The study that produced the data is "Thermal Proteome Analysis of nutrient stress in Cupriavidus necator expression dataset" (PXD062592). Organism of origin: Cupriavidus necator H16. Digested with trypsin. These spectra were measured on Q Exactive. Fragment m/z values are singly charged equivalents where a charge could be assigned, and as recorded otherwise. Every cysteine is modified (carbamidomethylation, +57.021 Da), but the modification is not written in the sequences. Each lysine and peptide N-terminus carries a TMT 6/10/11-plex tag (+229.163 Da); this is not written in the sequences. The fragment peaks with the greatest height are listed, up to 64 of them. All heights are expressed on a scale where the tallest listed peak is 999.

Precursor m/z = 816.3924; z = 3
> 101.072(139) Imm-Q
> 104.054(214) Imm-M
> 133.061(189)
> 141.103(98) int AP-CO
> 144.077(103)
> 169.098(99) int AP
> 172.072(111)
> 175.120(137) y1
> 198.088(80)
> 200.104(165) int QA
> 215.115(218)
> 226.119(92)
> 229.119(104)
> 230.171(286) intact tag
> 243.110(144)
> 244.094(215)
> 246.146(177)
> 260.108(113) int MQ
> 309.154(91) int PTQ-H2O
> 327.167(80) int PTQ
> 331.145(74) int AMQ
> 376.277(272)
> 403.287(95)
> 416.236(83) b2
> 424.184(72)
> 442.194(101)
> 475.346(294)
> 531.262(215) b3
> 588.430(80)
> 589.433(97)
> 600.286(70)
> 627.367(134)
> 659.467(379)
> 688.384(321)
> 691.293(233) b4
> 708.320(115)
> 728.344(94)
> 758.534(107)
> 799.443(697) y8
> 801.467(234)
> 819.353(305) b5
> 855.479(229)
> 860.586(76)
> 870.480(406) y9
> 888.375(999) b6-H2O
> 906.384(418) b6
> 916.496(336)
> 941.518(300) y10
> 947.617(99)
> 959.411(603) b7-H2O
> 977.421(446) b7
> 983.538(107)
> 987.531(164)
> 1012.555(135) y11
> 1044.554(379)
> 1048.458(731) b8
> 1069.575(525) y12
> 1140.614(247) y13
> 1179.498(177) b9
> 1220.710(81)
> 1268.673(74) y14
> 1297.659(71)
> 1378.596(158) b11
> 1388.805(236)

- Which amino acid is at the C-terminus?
  R, that is, arginine.

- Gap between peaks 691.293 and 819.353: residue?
  Delta = 128.060; match: glutamine (Q) (residue mass 128.059).

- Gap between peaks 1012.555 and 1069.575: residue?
  The gap is 57.020, which matches glycine (G), residue mass 57.021.

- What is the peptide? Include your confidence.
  {"ADDCQSAAMQAGAAAPTQAGGLR": "99%"}

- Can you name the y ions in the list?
  y1, y8, y9, y10, y11, y12, y13 and y14.

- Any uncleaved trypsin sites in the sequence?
  Count: 0.

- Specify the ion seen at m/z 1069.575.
  m/z 1069.575 is labelled y12, which refers to the last 12 residues (GAAAPTQAGGLR), charge 1+.